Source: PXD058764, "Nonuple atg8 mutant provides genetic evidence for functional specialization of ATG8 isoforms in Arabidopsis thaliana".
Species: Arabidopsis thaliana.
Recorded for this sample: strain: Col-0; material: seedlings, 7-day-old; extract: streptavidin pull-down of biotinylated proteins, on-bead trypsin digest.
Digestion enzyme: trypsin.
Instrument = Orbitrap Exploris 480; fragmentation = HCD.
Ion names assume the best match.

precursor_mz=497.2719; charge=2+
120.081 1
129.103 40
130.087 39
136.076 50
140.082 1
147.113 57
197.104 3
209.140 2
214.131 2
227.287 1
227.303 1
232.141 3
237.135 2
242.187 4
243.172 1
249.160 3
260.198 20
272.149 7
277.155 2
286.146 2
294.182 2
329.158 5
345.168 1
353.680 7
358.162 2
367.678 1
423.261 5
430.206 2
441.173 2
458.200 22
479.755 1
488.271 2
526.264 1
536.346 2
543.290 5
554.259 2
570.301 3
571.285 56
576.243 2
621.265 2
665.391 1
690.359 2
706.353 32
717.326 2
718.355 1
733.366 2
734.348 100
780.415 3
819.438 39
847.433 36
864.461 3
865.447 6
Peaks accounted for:
147.113: y1 +K
260.198: y2 +L
423.261: y3 +Y
536.346: y4 +I
665.391: y5 +E
780.415: y6 +D
214.131: b2 +GR
329.158: b3 +D
458.200: b4 +E
571.285: b5 +I
286.146: b5++
734.348: b6 +Y
367.678: b6++
847.433: b7 +L
129.103: y1-H2O
130.087: y1-NH3
242.187: y2-H2O
243.172: y2-NH3
197.104: b2-NH3
441.173: b4-NH3
554.259: b5-NH3
717.326: b6-NH3
430.206: a4
543.290: a5
706.353: a6
819.438: a7
488.271: prec-H2O++
249.160: internal IY-CO
277.155: internal IY
358.162: internal DEI
136.076: immonium Y
Best candidate: GRDEIYLK (confidence 99%)
Formula: C44H72N12O14
Theoretical neutral mass: 992.5291 Da
Precursor mass error: +0.2 ppm
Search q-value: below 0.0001
Observed mass: 992.529 Da